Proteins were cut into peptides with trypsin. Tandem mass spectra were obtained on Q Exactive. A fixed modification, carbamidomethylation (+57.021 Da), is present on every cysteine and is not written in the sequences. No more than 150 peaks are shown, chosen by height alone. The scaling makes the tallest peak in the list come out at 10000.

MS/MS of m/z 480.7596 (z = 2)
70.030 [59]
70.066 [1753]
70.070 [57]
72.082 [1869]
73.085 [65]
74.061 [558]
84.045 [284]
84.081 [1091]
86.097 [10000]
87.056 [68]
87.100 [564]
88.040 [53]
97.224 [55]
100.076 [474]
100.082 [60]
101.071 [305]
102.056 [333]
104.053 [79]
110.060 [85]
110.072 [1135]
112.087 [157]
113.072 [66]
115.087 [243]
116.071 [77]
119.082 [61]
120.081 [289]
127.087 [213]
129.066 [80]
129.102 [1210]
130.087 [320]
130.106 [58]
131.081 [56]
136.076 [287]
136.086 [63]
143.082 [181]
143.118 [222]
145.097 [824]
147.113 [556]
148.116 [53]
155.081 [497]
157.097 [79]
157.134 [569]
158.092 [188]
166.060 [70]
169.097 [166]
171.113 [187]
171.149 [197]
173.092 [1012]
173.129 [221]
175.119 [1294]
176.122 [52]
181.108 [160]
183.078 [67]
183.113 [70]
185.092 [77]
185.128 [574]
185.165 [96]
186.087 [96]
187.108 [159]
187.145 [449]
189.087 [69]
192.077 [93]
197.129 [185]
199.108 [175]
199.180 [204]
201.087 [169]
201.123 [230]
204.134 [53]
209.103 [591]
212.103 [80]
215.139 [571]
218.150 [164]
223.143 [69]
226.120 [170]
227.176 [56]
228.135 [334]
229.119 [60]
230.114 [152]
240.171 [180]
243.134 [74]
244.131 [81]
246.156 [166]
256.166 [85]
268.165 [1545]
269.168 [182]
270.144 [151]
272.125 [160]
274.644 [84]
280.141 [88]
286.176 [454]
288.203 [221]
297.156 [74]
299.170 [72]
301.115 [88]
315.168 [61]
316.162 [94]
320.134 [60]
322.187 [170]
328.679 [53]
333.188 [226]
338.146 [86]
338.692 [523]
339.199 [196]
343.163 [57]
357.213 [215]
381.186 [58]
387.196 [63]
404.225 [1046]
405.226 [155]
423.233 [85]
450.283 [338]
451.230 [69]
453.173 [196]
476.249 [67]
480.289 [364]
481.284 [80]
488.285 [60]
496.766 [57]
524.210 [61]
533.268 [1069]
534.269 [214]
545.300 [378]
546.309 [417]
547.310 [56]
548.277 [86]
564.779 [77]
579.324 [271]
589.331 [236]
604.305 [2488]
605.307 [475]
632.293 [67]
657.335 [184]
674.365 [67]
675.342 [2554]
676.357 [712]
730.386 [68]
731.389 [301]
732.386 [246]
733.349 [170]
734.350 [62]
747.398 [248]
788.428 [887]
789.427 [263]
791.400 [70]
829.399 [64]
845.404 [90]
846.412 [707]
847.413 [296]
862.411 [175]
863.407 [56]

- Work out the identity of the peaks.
  175.119: y1
246.156: y2
333.188: y3
404.225: y4
533.268: y5
604.305: y6
675.342: y7
788.428: y8
173.092: b2
286.176: b3
357.213: b4
158.092: y1-NH3
316.162: y3-NH3
387.196: y4-NH3
657.335: y7-H2O
155.081: b2-H2O
268.165: b3-H2O
339.199: b4-H2O
145.097: a2
115.087: AA-CO internal
143.082: AA internal
157.134: LA-CO internal
183.078: AE-H2O internal
185.128: LA internal
187.145: TL-CO internal
197.129: TL-H2O internal
201.087: AE internal
212.103: ASA-H2O internal
215.139: TL internal
230.114: ASA internal
256.166: LAA internal
272.125: AAE internal
343.163: AAEA internal
74.061: imm. T
84.045: imm. E-H2O
86.097: imm. L/I
102.056: imm. E
112.087: imm. R-NH3
87.100: imm. L/I isotope
176.122: y1 isotope
269.168: b3-H2O isotope
405.226: y4 isotope
534.269: y5 isotope
605.307: y6 isotope
789.427: y8 isotope

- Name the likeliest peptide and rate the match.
  ATLAAEASAR
Confidence: 99%

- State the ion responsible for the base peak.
  The ion at m/z 86.097 is imm. L/I, corresponding to the immonium ion of leucine or isoleucine.